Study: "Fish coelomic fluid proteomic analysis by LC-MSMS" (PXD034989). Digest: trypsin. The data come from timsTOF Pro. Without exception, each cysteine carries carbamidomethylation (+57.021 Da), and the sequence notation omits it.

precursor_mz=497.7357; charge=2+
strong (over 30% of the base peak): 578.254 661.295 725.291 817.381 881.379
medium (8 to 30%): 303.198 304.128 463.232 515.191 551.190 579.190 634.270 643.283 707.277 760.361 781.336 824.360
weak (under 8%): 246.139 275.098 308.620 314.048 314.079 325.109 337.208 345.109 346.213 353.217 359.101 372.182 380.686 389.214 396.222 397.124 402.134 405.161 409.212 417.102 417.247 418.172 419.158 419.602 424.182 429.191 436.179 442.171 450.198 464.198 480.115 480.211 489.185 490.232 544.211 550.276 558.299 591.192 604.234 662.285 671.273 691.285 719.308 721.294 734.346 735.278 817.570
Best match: IGVM[Oxidation]DCGVK (0.99)
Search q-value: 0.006 | Protein: Zona pellucida sperm-binding protein 4-like (LOC116065541, A0A8D0A457) | Position in protein: 231-239
Peak labels: y(8) 881.379, y(8)-CH4SO 817.381, y(6) 725.291, y(6)-CH4SO 661.295, y(5) 578.254, y(4) 463.232, y(7) 824.360, y(7)-CH4SO 760.361, y(6)-H2O 707.277, y(3) 303.198, internal GVM[Oxidation] 304.128, internal GVM[Oxidation]D 419.158, internal M[Oxidation]DCG 480.115, b(4)-CH4SO 353.217